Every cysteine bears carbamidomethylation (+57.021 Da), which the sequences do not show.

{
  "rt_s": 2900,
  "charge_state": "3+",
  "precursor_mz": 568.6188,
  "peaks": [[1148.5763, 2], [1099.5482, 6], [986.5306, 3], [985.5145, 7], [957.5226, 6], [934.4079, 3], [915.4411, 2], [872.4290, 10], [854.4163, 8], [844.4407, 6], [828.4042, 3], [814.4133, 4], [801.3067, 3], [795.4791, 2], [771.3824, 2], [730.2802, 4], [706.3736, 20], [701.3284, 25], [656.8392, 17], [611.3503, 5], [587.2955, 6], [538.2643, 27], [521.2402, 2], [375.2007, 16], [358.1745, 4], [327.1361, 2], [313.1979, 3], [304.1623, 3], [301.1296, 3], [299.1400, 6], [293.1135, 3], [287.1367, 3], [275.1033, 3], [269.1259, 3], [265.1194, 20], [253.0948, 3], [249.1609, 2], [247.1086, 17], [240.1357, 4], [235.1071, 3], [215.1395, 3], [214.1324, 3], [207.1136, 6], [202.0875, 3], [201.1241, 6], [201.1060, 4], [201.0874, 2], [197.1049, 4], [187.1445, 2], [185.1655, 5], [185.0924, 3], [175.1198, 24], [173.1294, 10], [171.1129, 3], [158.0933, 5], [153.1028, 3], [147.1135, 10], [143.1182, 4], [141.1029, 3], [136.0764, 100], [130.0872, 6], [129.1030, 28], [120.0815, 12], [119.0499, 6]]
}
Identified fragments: immonium Y (136.08); y1-NH3+ (158.09); y1+ (175.12); internal PS (185.09); internal TL-CO (187.14); internal AE (201.09); internal YA-CO (207.11); internal GR (214.13); internal TL (215.14); internal YA (235.11); a2+ (265.12); b2-H2O+ (275.10); y2-NH3+ (287.14); b2+ (293.11); internal YY-CO (299.14); y2+ (304.16); internal VGR (313.20); internal YY (327.14); y3-NH3+ (358.17); y3+ (375.20); y4-NH3+ (521.24); y4+ (538.26); b5-H2O+ (587.30); y11++ (656.84); y5+ (701.33); y12++ (706.37); b7-H2O+ (771.38); y6+ (814.41); b8-H2O+ (872.43); b9-H2O+ (985.51); y9+ (1099.55); b10-H2O+ (1148.58)
Matches:
1. EYVGRPSTLYYAER (99%)
Calculated mass: 1702.8315 Da
Matched intensity: 65%
Bond coverage: 9 of 13
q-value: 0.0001
Precursor neutral mass: 1702.835 Da

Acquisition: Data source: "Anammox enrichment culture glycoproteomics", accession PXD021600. The study covers Candidatus Kuenenia stuttgartensis and Candidatus Brocadia sapporoensis. The study characterises the surface-layer protein glycosylation of anammox bacteria, mainly Ca. Kuenenia stuttgartiensis, using a new untargeted glycoproteomics approach that bins glycan masses from high-resolution shotgun proteomics data. Enrichment culture biomass and a gel-isolated putative surface-layer protein of Ca. Brocadia sapporoensis were analysed. The sample: material: enrichment culture biomass. The digesting enzyme was trypsin. For these measurements the instrument was Q Exactive and fragmentation was done by HCD.